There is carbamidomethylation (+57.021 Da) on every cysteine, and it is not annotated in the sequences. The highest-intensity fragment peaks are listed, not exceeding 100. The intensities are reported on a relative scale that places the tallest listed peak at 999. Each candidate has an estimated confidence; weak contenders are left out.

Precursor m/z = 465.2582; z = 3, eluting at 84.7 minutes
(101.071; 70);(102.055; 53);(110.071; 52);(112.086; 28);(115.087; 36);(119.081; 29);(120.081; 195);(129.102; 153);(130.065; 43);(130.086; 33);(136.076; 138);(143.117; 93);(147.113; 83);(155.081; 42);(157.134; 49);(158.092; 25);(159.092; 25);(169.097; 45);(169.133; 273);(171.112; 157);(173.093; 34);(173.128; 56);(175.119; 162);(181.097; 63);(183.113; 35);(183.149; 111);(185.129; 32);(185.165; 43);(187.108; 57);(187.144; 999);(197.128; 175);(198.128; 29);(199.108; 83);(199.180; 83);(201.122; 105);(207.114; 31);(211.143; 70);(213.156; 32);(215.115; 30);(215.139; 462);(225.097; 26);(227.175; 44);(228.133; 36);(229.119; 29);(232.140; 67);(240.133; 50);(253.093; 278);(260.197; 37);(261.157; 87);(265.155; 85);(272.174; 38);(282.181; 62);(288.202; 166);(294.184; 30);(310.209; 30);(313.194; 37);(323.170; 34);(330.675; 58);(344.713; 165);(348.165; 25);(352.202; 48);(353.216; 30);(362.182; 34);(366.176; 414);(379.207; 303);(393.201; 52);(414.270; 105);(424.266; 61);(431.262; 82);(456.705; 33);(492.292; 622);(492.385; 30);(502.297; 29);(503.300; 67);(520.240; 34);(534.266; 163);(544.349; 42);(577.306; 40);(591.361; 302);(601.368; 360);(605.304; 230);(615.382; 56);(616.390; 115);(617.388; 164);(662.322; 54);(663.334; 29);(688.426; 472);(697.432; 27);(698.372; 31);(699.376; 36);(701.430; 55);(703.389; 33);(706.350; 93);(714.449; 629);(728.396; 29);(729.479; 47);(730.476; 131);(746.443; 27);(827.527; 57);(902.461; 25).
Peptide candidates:
  DHLPAATPVIFGR (firm)
Formula: C64H100N18O17
Monoisotopic mass: 1392.7514 Da
Precursor error: +1.0 ppm
Share of listed intensity explained: 32%
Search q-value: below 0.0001
Order taken from the database: D1-H2, P4-A5
Peak annotations:
110.071 Imm-H
112.086 Imm-R-17
120.081 Imm-F
158.092 y1-17
175.119 y1
215.115 y2-17
225.097 a2
232.140 y2
240.133 internal PAA
253.093 b2
282.181 internal LPA
344.713 y6(2+)
348.165 b3-18
353.216 internal LPAA
362.182 y3-17
366.176 b3
379.207 y3
393.201 b8-18(2+)
492.292 y4
534.266 b5
577.306 a6
591.361 y5
605.304 b6
706.350 b7

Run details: The digesting enzyme was trypsin. How were the spectra acquired? On Orbitrap Exploris 480, using HCD.